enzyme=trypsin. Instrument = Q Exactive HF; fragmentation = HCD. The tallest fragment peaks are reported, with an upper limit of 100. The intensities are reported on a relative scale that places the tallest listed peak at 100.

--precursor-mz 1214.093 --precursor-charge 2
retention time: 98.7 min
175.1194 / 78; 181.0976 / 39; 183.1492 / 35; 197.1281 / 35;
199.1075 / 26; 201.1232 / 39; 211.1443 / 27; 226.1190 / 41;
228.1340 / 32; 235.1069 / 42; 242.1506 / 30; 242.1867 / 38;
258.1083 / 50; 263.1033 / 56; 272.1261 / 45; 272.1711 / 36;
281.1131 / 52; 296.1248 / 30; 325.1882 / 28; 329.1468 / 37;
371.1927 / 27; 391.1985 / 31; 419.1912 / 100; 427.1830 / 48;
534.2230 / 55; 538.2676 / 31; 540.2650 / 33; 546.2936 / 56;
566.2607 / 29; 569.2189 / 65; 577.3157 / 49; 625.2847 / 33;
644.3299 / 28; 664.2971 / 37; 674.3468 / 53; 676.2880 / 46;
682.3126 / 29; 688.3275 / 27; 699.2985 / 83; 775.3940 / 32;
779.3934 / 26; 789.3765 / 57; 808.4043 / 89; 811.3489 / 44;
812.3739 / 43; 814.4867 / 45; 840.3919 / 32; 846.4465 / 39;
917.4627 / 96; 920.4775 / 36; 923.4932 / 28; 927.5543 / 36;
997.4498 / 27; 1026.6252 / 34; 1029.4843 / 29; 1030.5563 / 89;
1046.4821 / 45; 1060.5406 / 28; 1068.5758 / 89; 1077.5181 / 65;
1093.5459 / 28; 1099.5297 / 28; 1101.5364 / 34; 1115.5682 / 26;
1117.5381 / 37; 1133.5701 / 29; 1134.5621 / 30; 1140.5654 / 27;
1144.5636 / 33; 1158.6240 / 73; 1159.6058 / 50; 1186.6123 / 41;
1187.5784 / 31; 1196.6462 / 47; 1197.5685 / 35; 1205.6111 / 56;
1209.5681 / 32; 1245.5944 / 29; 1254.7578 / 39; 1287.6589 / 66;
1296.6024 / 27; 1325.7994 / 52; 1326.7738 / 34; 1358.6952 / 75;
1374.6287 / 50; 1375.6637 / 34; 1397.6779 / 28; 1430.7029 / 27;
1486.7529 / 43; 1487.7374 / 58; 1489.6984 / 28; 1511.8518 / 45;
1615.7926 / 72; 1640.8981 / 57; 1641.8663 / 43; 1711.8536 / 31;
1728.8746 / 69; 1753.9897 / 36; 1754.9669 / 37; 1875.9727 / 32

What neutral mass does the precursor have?
Mass (neutral) 2426.171 Da, computed as (m/z − 1.00728) × 2.

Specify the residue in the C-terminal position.
The residue is aspartate (D).

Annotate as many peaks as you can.
281.1131 (y(2)), 699.2985 (y(6)), 812.3739 (y(7)), 242.1867 (b(2)), 775.3940 (b(7)), 846.4465 (b(8)), 917.4627 (b(9)), 1030.5563 (b(10)), 1158.6240 (b(11)), 1287.6589 (b(12)), 644.3299 (b(12)++), 1358.6952 (b(13)), 1486.7529 (b(14)), 1615.7926 (b(15)), 808.4043 (b(15)++), 1728.8746 (b(16)), 1875.9727 (b(17)), 263.1033 (y(2)-H2O), 534.2230 (y(5)-H2O), 1711.8536 (b(16)-NH3), 258.1083 (internal-DAA), 272.1261 (internal-GVD), 329.1468 (internal-QEA), 371.1927 (internal-LQE), 419.1912 (internal-PGYT)

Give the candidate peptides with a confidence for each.
KLPGYTDAALQEAQEIFGVDFD - high, 99%

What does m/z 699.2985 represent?
The signal at m/z 699.2985 is annotated y(6): the last 6 residues (FGVDFD), charge 1+.

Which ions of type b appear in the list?
b2, b7, b8, b9, b10, b11, b12, b13, b14, b15, b16 and b17.

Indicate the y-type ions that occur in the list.
y2, y6 and y7.

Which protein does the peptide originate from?
Transcription elongation factor SPT6 (SUPT6H, Q7KZ85), residues 201 to 222.